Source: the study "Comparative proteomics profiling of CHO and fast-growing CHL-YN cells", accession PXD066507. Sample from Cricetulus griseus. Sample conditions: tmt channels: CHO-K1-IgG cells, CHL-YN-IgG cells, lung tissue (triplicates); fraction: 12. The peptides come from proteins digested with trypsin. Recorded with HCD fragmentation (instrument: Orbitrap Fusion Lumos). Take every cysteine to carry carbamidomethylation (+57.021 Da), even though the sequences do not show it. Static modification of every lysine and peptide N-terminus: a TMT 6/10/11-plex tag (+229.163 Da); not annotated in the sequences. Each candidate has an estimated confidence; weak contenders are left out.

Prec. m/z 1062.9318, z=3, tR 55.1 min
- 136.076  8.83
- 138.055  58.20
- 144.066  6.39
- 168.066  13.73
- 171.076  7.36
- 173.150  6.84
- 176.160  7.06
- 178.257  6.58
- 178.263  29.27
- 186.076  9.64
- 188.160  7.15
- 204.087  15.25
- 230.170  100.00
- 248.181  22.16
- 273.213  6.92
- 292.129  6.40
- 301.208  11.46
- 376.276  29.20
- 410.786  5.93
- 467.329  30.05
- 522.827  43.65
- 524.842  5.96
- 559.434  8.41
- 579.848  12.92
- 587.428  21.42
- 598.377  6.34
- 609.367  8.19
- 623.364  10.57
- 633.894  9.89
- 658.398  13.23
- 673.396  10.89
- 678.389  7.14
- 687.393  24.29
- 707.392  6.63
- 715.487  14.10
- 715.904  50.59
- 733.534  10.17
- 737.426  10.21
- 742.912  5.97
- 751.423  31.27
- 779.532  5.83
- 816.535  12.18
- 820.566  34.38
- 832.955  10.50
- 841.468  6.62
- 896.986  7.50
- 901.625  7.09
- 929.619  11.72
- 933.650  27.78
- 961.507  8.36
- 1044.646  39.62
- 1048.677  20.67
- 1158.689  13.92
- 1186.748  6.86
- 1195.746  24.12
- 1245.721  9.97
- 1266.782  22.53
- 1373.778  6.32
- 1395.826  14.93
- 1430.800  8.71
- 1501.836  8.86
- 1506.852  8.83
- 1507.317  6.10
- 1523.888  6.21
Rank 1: KQTIDNSQGAYQEAFNISKK (99%)
PTMs: only the fixed ones | Formula: C130[13C]16H236N32[15N]4O42 | Matched intensity: 62% | Backbone bonds with an ion: 17 of 19 | Residues whose order the peaks leave open: A14-N16
Fragment ions: 136.076 = Y immonium, 230.170 = intact tag, 292.129 = internal YQ, 376.276 = y1, 410.786 = y3++, 467.329 = y4++, 522.827 = b5++, 559.434 = a1, 579.848 = b6++, 587.428 = b1, 623.364 = b7++, 678.389 = b8-H2O++, 687.393 = b8++, 707.392 = b9-NH3++, 715.487 = b2, 715.904 = b9++, 733.534 = y2, 742.912 = b10-NH3++, 751.423 = b10++, 816.535 = b3, 820.566 = y3, 832.955 = b11++, 896.986 = b12++, 901.625 = a4, 929.619 = b4, 933.650 = y4, 961.507 = b13++, 1044.646 = b5, 1158.689 = b6, 1245.721 = b7, 1373.778 = b8, 1430.800 = b9, 1501.836 = b10